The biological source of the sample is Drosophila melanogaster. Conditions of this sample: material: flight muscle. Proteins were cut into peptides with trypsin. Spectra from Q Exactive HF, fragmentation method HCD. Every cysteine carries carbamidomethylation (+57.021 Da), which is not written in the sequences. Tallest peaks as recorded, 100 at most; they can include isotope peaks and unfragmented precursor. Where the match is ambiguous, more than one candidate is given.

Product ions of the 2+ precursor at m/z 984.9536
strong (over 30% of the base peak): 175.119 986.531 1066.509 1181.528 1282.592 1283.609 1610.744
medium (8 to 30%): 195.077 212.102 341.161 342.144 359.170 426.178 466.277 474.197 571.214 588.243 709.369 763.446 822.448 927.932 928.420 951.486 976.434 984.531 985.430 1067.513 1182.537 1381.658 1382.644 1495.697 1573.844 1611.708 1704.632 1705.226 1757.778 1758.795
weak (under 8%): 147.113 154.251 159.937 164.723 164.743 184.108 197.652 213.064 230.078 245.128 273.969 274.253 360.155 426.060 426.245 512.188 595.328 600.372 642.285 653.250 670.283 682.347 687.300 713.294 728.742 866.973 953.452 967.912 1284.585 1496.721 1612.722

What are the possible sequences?
NPFDNVTDDELNEYKR
Conf.: very strong, 99%

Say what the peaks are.
175.119 → y1
466.277 → y3
595.328 → y4
709.369 → y5
822.448 → y6
951.486 → y7
1066.509 → y8
1181.528 → y9
1282.592 → y10
1381.658 → y11
1495.697 → y12
1610.744 → y13
1757.778 → y14
927.932 → y15 2+
212.102 → b2
359.170 → b3
474.197 → b4
588.243 → b5
687.300 → b6
195.077 → b2-NH3
341.161 → b3-H2O
342.144 → b3-NH3
571.214 → b5-NH3
670.283 → b6-NH3
184.108 → a2
976.434 → precursor-NH3 2+
230.078 → DN internal
245.128 → PF internal
360.155 → PFD internal
1067.513 → y8 M+1
1182.537 → y9 M+1
1758.795 → y14 M+1

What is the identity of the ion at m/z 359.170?
The ion b3 accounts for m/z 359.170: the first 3 residues (NPF), charge 1+.

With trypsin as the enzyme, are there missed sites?
No cut occurred after K15, so the count is 1.

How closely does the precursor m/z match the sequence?
The theoretical value, m/z 984.9503, yields a relative error of +3.3 ppm.